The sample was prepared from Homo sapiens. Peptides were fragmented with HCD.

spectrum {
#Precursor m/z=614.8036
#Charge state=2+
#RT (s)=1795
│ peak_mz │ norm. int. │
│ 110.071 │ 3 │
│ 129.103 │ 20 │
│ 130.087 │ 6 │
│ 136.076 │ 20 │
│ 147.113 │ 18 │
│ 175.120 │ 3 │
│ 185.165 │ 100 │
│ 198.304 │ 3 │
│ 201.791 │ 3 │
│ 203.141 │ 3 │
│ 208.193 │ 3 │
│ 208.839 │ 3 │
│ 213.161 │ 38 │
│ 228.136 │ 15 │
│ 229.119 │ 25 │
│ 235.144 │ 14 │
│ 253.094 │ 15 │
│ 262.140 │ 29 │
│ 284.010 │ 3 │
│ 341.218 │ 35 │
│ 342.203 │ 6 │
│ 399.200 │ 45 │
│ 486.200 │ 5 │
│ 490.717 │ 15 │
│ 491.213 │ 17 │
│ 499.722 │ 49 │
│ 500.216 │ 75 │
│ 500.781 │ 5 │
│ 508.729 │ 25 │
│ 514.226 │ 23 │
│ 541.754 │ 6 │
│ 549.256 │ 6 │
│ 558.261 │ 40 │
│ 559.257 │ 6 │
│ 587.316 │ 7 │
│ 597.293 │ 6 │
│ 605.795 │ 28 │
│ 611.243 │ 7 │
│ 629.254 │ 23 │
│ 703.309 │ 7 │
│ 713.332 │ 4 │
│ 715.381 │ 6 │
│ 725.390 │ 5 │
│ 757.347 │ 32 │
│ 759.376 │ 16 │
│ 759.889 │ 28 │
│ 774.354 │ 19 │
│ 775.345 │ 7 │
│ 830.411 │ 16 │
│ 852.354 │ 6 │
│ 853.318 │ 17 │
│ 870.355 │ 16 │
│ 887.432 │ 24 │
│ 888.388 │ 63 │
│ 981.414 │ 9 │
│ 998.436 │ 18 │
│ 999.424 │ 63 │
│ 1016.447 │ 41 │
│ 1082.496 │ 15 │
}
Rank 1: IVQMKDDHDK
Est. probability: 99%
Modifications: none; Molecular formula: C51H85N15O18S; Calculated mass: 1227.5918 Da; Mass error: +0.7 ppm; Protein: Proteasome subunit beta type-2 (PSMB2, P49721); Organism: Homo sapiens; Precursor neutral mass: 1227.593 Da; Residues the ladder does not order: none
Annotated peaks:
- 147.113: y1
- 262.140: y2
- 399.200: y3
- 514.226: y4
- 629.254: y5
- 757.347: y6
- 888.388: y7
- 1016.447: y8
- 508.729: y8^2+
- 558.261: y9^2+
- 213.161: b2
- 341.218: b3
- 715.381: b6
- 830.411: b7
- 1082.496: b9
- 541.754: b9^2+
- 129.103: y1-H2O
- 130.087: y1-NH3
- 611.243: y5-H2O
- 998.436: y8-H2O
- 999.424: y8-NH3
- 499.722: y8-H2O^2+
- 500.216: y8-NH3^2+
- 549.256: y9-H2O^2+
- 185.165: a2
- 605.795: precursor-H2O^2+
- 228.136: int(VQ)
- 253.094: int(DH)
- 110.071: H immonium